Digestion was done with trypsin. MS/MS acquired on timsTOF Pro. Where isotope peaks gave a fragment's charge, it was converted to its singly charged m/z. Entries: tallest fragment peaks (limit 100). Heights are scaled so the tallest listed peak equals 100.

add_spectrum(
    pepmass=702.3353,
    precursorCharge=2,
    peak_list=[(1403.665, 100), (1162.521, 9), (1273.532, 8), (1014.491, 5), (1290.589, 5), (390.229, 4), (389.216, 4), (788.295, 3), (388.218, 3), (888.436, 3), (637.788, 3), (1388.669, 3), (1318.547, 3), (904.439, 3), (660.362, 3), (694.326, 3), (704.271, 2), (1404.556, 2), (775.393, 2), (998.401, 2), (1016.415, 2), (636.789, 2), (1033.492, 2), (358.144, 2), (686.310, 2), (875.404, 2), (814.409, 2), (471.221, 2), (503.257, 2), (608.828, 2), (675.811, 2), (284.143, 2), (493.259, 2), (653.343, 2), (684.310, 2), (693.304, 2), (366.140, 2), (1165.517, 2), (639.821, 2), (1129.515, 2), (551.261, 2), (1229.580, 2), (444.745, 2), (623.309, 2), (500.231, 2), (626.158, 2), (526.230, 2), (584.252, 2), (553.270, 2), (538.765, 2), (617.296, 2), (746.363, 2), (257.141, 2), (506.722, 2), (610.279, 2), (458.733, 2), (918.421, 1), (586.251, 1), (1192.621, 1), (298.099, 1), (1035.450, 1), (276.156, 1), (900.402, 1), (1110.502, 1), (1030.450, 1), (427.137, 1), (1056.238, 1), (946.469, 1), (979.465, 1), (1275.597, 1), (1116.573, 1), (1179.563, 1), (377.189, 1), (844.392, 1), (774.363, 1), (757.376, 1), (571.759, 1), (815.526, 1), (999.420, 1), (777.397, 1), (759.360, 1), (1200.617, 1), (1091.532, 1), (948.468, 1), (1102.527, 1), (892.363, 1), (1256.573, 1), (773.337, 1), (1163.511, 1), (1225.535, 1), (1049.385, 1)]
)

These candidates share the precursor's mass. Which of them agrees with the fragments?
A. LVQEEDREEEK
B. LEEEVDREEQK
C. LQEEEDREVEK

C, which is LQEEEDREVEK. Matches among the b and y ions: 3 for A, 2 for B and 9 for C.

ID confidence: near certain, 99%
Identified fragments:
- 276.156: y2
- 500.231: b4
- 506.722: b8-NH3²⁺
- 636.789: y10-H2O²⁺
- 660.362: y5
- 757.376: y6-H2O
- 775.393: y6
- 900.402: b7
- 904.439: y7
- 1033.492: y8
- 1110.502: b9-H2O
- 1162.521: y9
- 1273.532: y10-NH3
- 1290.589: y10
- 1403.665: precursor